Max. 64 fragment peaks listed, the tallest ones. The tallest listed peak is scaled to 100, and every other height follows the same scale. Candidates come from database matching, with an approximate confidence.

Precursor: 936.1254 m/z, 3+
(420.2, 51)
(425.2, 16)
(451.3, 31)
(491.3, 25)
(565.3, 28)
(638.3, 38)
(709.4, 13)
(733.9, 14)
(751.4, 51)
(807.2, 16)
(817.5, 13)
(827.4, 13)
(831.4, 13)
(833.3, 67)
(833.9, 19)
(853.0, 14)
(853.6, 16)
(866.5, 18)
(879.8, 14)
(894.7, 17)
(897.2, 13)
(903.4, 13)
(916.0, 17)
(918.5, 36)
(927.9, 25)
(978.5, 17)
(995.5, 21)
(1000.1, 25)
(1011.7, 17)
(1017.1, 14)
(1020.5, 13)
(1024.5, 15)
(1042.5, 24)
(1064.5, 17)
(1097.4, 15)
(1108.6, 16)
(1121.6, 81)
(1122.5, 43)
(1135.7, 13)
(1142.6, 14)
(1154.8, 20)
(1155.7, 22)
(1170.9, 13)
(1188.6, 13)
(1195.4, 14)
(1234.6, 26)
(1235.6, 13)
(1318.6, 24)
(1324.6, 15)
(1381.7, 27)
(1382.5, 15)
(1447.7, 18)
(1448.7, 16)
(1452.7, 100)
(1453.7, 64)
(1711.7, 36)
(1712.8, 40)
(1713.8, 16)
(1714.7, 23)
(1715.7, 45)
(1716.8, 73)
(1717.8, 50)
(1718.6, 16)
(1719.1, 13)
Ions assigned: 451.3 is y1+ +K[TMTpro]; 565.3 is y2+ +N; 751.4 is y3+ +W; 866.5 is y4+ +D; 995.5 is y5+ +E; 1142.6 is y6+ +F; 894.7 is y12++; 420.2 is b1+ +[TMTpro]-D; 833.3 is b13++; 1121.6 is b17++; 978.5 is y5-NH3+; 1324.6 is y8-NH3+; 1135.7 is y17-H2O++; 1447.7 is b11-H2O+; 491.3 is a2+; 1448.7 is b11-H2O+ 13C
Best candidate: [TMTpro]-DVLGMAQDEMAQAFEDWNK[TMTpro]
Probability: 90%
Chemical formula: C110[13C]14H190N26[15N]4O39S2 | Matched intensity: 29% | Backbone bonds with an ion: 8 of 18 | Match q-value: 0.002 | Protein match: 6-phosphogluconate dehydrogenase, decarboxylating (PGD, P52209) | Position in protein: 207-225 | Order not fixed by the main ion series: V2-Q7, D8-A13

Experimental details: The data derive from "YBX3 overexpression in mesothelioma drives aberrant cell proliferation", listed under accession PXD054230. The sample comes from Homo sapiens. OOPS (AGPC phase partition) interfaces and inputs solubilised in RapiGest, reduced, alkylated, trypsin digested, TMTpro labelled, high-pH reverse-phase fractionated; nano-LC C18 on Orbitrap Eclipse, DDA with TMT MS2/MS3. Experimental condition: material: cultured cells; mixed conditions: mesothelioma patient-derived cell lines 7T, 8T, 13T and healthy primary control cells. The digestion used trypsin. Fragmentation method: CID. Fragment masses are of low resolution, good to about 0.5 m/z.